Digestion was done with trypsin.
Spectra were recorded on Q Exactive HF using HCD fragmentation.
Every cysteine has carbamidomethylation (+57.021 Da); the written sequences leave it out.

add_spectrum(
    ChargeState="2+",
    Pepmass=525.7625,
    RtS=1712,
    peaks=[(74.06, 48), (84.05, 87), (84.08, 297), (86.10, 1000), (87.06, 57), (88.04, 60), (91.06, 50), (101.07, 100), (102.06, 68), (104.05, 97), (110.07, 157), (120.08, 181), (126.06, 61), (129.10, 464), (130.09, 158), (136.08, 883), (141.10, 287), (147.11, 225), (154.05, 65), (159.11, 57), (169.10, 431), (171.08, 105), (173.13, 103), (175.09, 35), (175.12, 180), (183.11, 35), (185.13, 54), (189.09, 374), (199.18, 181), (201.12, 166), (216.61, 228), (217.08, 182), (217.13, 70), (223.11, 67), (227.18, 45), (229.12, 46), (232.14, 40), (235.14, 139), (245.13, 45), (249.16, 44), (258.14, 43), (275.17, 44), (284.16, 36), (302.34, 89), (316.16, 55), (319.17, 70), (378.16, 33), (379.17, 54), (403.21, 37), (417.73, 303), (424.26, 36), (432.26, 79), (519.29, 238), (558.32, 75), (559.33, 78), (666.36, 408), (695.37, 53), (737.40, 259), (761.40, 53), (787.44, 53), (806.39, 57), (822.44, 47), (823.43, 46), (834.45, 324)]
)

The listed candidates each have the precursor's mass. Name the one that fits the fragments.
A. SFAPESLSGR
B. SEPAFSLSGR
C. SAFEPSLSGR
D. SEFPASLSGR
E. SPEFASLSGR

SEPAFSLSGR, option B.

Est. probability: 0.99
Peak assignments: 86.10 = imm L/I | 666.36 = y6 | 189.09 = a2 | 834.45 = y8 | 417.73 = y8++ | 737.40 = y7 | 519.29 = y5 | 217.08 = b2 | 120.08 = imm F | 175.12 = y1 | 84.05 = imm E-H2O | 432.26 = y4 | 319.17 = y3 | 102.06 = imm E | 316.16 = internal PAF | 258.14 = internal LSG | 232.14 = y2